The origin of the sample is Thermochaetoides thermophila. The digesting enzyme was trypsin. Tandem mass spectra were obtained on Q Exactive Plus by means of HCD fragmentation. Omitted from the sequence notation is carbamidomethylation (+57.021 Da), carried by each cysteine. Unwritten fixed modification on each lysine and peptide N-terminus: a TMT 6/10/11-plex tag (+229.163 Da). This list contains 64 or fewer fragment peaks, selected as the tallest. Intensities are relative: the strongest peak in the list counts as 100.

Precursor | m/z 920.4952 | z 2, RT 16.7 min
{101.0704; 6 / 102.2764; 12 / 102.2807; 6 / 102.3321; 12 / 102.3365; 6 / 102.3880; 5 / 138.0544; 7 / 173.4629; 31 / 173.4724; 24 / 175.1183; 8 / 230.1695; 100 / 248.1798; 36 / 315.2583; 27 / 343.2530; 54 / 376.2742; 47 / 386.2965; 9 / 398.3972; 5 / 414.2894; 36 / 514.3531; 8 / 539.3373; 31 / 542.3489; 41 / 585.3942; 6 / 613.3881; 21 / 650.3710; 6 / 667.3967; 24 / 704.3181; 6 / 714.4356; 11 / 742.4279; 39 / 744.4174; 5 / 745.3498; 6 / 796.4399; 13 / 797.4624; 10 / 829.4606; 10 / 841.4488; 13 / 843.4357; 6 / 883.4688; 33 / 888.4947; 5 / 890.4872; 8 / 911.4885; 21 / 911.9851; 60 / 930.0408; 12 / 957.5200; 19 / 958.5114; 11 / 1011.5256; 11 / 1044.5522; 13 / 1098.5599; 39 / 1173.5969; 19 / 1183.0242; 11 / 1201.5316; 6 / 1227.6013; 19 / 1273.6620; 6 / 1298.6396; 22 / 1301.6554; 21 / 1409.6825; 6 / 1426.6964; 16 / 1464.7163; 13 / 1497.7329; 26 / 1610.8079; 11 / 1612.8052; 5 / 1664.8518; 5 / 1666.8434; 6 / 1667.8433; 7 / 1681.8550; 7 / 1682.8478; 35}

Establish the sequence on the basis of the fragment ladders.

The precursor at m/z 920.4952, charge 2+, has a neutral mass of 1838.976 Da.

Stepping through the y ions from the C-terminus, beginning from water plus a proton (19.018):
y1 376.2742: +357.2564 = K(+229.16)
y2 539.3373: +163.0631 = Y
y3 667.3967: +128.0594 = Q
y4 796.4399: +129.0432 = E
y5 883.4688: +87.0289 = S
y6 1011.5256: +128.0568 = Q
y7 1098.5599: +87.0343 = S
y8 1227.6013: +129.0414 = E
y9 1298.6396: +71.0383 = A
y10 1426.6964: +128.0568 = Q
y11 1497.7329: +71.0365 = A
What remains between the final y ion and the whole peptide (MH+)? 342.25 = L/I with the terminal +229.16

Take a proton (1.007) as the start and read the b series from the N-terminus:
b1 343.2530: +342.2457 = L/I with the terminal +229.16
b2 414.2894: +71.0364 = A
b3 542.3489: +128.0595 = Q
b4 613.3881: +71.0392 = A
b5 742.4279: +129.0398 = E
b6 829.4606: +87.0327 = S
b7 957.5200: +128.0594 = Q
b8 1044.5522: +87.0322 = S
b9 1173.5969: +129.0447 = E
b10 1301.6554: +128.0585 = Q
b11 1464.7163: +163.0609 = Y
Step from the last b ion to MH+ less water: 357.26 = K(+229.16)

The sequence assigned to this spectrum is LAQAESQSEQYK, and its computed mass is 1838.978 Da. Telling L from I takes more than these masses.

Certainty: very high
Assignments:
101.0704: immonium Q
230.1695: intact tag
315.2583: a(1)+
343.2530: b(1)+
376.2742: y(1)+
386.2965: a(2)+
414.2894: b(2)+
514.3531: a(3)+
539.3373: y(2)+
542.3489: b(3)+
585.3942: a(4)+
613.3881: b(4)+
650.3710: y(3)-NH3+
667.3967: y(3)+
714.4356: a(5)+
742.4279: b(5)+
796.4399: y(4)+
829.4606: b(6)+
883.4688: y(5)+
911.4885: precursor-H2O++
911.9851: precursor-NH3++
957.5200: b(7)+
1011.5256: y(6)+
1044.5522: b(8)+
1098.5599: y(7)+
1173.5969: b(9)+
1227.6013: y(8)+
1273.6620: a(10)+
1298.6396: y(9)+
1301.6554: b(10)+
1409.6825: y(10)-NH3+
1426.6964: y(10)+
1464.7163: b(11)+
1497.7329: y(11)+